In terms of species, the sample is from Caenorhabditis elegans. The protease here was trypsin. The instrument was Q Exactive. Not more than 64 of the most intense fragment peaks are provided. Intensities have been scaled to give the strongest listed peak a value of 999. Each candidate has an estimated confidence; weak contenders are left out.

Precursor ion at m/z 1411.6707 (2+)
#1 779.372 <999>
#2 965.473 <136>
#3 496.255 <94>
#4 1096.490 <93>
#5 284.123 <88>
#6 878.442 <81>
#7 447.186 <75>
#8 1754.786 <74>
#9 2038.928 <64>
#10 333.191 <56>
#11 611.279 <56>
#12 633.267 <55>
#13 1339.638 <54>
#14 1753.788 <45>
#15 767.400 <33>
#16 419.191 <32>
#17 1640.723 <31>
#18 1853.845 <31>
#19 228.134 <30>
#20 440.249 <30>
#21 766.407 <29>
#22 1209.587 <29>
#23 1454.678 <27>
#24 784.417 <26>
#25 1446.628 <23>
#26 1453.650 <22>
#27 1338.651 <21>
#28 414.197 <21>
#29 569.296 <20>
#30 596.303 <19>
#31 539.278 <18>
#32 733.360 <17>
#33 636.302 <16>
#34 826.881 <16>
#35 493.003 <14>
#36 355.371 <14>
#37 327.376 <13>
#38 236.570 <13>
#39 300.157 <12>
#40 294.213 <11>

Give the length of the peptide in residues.
25 residues in total.

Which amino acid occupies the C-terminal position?
Lysine, i.e. K.

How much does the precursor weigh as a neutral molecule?
2821.327 Da. Working: subtract the proton mass 1.00728 from the m/z, then multiply by 2.

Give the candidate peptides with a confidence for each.
GSINLEGLGEVNWDELMSVPADYWK
How sure: 99%

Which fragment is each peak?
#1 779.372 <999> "y6"
#2 965.473 <136> "y8"
#3 496.255 <94> "y3"
#4 1096.490 <93> "y19-NH3 2+"
#5 284.123 <88> "internal PAD"
#6 878.442 <81> "y7"
#7 447.186 <75> "internal PADY"
#8 1754.786 <74> "y14 13C"
#9 2038.928 <64> "y17"
#10 333.191 <56> "y2"
#11 611.279 <56> "y4"
#12 633.267 <55> "internal PADYW"
#13 1339.638 <54> "y23 2+"
#14 1753.788 <45> "y14"
#15 767.400 <33> "b8-NH3"
#16 419.191 <32> "?"
#17 1640.723 <31> "?"
#18 1853.845 <31> "?"
#19 228.134 <30> "internal IN"
#20 440.249 <30> "?"
#21 766.407 <29> "b8-H2O"
#22 1209.587 <29> "y10"
#23 1454.678 <27> "?"
#24 784.417 <26> "b8"
#25 1446.628 <23> "?"
#26 1453.650 <22> "y12"
#27 1338.651 <21> "y11"
#28 414.197 <21> "internal NLEG"
#29 569.296 <20> "?"
#30 596.303 <19> "b6-H2O"
#31 539.278 <18> "?"
#32 733.360 <17> "?"
#33 636.302 <16> "?"
#34 826.881 <16> "?"
#35 493.003 <14> "?"
#36 355.371 <14> "?"
#37 327.376 <13> "?"
#38 236.570 <13> "?"
#39 300.157 <12> "internal LEG"
#40 294.213 <11> "?"

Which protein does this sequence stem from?
Phosphoenolpyruvate carboxykinase [GTP] (pck-2, O02286), residues 594 to 618.